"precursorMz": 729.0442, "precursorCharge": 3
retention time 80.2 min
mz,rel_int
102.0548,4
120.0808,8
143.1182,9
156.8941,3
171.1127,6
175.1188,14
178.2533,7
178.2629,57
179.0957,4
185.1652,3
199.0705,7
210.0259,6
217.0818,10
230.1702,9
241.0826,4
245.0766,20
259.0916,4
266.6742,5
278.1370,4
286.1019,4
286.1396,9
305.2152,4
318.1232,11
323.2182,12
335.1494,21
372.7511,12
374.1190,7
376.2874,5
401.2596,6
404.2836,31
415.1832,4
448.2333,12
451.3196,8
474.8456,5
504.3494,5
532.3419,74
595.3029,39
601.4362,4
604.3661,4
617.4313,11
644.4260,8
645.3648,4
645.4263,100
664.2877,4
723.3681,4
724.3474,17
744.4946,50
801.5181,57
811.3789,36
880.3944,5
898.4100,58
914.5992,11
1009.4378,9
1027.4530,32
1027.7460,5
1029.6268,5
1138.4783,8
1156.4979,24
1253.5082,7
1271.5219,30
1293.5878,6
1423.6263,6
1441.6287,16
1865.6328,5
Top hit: (tmtpro)-VQLVGLDEESSEFIC(cam)R (prob. 99%)
PTMs: a TMTpro tag on the N-terminus and carbamidomethylation on C15 | Error: +2.3 ppm | Share of listed intensity explained: 81% | Bond coverage: 15 of 15 | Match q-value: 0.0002 | Protein: DDB1- and CUL4-associated factor 7 (Dcaf7, P61963) | Taxon: Mus musculus | Residues the ladder does not order: none
Matched peaks:
102.0548  E immonium
120.0808  F immonium
143.1182  internal-GL-CO
171.1127  internal-GL
175.1188  y1
199.0705  internal-ES-H2O
217.0818  internal-ES
241.0826  internal-EE-H2O
245.0766  internal-DE
259.0916  internal-EE
286.1396  internal-GLD
305.2152  tag ion
318.1232  y2-NH3
335.1494  y2
374.1190  internal-DEE
376.2874  a1
404.2836  b1
415.1832  internal-GLDE
448.2333  y3
504.3494  a2
532.3419  b2
595.3029  y4
617.4313  a3
645.4263  b3
723.3681  precursor-NH3+++
724.3474  y5
744.4946  b4
801.5181  b5
811.3789  y6
880.3944  y7-H2O
898.4100  y7
914.5992  b6
1009.4378  y8-H2O
1027.4530  y8
1029.6268  b7
1138.4783  y9-H2O
1156.4979  y9
1253.5082  y10-H2O
1271.5219  y10
1423.6263  y12-H2O
1441.6287  y12

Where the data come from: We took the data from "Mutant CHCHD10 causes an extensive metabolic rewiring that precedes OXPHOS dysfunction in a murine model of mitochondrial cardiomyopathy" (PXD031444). Biological source: Mus musculus. Recorded for this sample: material: heart. Protease used: trypsin. How were the spectra acquired? On Orbitrap Fusion Lumos, using HCD.